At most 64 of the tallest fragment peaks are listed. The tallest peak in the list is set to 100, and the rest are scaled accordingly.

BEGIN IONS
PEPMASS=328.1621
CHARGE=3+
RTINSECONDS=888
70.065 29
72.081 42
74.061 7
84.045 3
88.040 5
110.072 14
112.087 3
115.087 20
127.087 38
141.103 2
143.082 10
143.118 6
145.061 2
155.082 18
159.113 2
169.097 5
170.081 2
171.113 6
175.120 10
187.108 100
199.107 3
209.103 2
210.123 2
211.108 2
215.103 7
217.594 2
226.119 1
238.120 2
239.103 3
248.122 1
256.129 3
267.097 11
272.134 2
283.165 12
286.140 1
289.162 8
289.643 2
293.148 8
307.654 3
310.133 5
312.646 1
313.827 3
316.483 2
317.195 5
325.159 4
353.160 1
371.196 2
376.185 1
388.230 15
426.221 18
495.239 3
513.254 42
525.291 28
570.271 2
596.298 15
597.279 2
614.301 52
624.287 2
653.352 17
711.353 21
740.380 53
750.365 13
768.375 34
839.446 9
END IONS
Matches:
1) DVGPTSHNR: confident
Elemental formula: C39H63N15O15
Calculated mass: 981.4628 Da
Matched intensity: 65%
Bonds covered: 7 of 8
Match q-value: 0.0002
Protein: Probable ATP-dependent RNA helicase DDX10 (DDX10, Q13206)
Residues: 835-843
Species: Homo sapiens
Measured neutral mass: 981.464 Da
Marked peaks: 70.07 immonium P | 72.08 immonium V | 74.06 immonium T | 88.04 a(1) | 110.07 immonium H | 112.09 immonium R-NH3 | 127.09 internal GP-CO | 155.08 internal GP | 171.11 internal PT-CO | 175.12 y(1) | 187.11 a(2) | 199.11 internal PT | 215.10 b(2) | 238.12 internal GPT-H2O | 248.12 y(4)-H2O++ | 256.13 internal GPT | 272.13 y(2)-NH3 | 286.14 internal PTS | 289.16 y(2) | 307.65 y(5)++ | 426.22 y(3) | 495.24 y(4)-H2O | 513.25 y(4) | 597.28 y(5)-NH3 | 614.30 y(5) | 711.35 y(6) | 750.37 y(7)-H2O | 768.38 y(7)

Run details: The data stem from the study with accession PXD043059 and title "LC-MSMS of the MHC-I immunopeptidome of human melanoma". Taxon: Homo sapiens. Keep in mind that nobody digested this sample with a protease before measuring it. What were the spectra measured on? orbitrap.